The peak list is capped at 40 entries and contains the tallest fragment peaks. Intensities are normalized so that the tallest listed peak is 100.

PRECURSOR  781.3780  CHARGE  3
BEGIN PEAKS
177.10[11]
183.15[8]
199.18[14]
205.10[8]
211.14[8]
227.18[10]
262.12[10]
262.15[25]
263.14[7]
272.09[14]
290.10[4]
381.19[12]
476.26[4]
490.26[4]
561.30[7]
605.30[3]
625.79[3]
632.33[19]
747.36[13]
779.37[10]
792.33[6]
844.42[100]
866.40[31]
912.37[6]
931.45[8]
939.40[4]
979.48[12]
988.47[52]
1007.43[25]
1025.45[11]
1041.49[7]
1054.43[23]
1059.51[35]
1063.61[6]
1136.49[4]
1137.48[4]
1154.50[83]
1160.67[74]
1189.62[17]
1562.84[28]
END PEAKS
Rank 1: EDQSSHEVLQPLLSSSEGRPF
Match probability: 0.99
Lower-ranked matches: -
PTMs: none
Elemental formula: C100H156N28O37
Error: -2.8 ppm
Backbone bonds with an ion: 10 of 20
Protein: HECT domain E3 ubiquitin protein ligase 4 (Hectd4, E9Q2E4)
Protein positions: 1960-1980
Termini: one end was not made by the enzyme
Order not shown by the fragments: E1-V8, G18-R19, P20-F21
Peaks accounted for:
263.14 y2
476.26 y4
605.30 y5
625.79 b11 2+
779.37 y7
866.40 y8
912.37 b8
979.48 y9
1025.45 b9
1136.49 b10-NH3
1189.62 y11

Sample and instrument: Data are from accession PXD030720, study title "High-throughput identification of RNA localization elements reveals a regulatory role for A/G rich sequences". The material is from Mus musculus. Sample conditions: material: RNA pull-down eluate from differentiated neuronal cell lysate; extract: desthiobiotinylated RNA affinity purification. Digestion of the proteins employed trypsin. The instrument in this experiment was Q Exactive HF. The peak lists were processed by MaxQuant, which moves fragments of known charge to their 1+ m/z.